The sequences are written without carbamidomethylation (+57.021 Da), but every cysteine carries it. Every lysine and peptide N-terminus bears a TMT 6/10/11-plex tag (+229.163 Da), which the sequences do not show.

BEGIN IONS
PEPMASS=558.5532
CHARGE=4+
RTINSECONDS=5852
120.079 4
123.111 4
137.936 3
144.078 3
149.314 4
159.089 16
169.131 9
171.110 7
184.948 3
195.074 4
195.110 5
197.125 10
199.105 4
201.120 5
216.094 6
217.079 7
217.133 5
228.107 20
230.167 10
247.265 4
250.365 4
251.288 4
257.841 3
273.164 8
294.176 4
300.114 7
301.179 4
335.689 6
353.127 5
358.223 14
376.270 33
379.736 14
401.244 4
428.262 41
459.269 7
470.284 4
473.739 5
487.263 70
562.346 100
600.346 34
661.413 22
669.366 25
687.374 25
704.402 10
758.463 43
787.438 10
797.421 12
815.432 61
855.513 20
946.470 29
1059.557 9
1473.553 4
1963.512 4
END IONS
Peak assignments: 159.089 [immonium W], 169.131 [int. PV-CO], 171.110 [int. TP-CO], 195.110 [int. PP], 197.125 [int. PV], 199.105 [int. TP], 201.120 [int. LS], 216.094 [int. SQ], 217.079 [int. SE], 230.167 [whole tag], 273.164 [y2-NH3++], 294.176 [int. PPV], 358.223 [b1+], 376.270 [y1+], 379.736 [y4++], 428.262 [y5++], 459.269 [a2+], 487.263 [b2+], 562.346 [y2+], 600.346 [b3+], 661.413 [y3+], 669.366 [b4-H2O+], 687.374 [b4+], 758.463 [y4+], 787.438 [a5+], 797.421 [b5-H2O+], 815.432 [b5+], 855.513 [y5+], 946.470 [b6+], 1059.557 [b7+]
Ranking:
- QELSQMLSETPPVWK | 0.99
PTMs: only the fixed ones
Formula: C95[13C]8H165N21[15N]2O29S
Calculated mass: 2230.2073 Da
Matched intensity: 85%
From protein: Calcium uptake protein 3, mitochondrial (Micu3, Q9CTY5)

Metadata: Species sampled: Mus musculus. Sample conditions: run type: fraction series; material: striatum; mixed conditions: vehicle + L-dopa and sitagliptin + L-dopa; fraction: fraction 11. Proteins were cut into peptides with trypsin. These are HCD spectra acquired on Orbitrap Exploris 240.